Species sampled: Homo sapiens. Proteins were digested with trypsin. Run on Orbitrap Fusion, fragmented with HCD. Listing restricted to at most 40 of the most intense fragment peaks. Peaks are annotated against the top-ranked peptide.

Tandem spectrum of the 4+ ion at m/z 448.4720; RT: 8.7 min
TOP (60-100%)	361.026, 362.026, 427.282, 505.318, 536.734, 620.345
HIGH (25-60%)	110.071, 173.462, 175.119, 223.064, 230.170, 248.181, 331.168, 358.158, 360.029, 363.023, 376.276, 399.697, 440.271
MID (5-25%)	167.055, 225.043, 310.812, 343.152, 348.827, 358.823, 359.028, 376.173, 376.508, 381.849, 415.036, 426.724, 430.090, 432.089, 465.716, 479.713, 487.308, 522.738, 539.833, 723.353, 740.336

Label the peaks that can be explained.
y1 at 376.276, y2 at 505.318, y3 at 620.345, b3++ at 331.168, b4++ at 399.697, b5++ at 479.713, b6++ at 536.734, b6+++ at 358.158, y2-H2O at 487.308, imm H at 110.071, cleaved tag at 230.170

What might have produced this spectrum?
(+229.16)-C(+57.02)RDHC(+57.02)NVDEK(+229.16)
Est. probability: 99%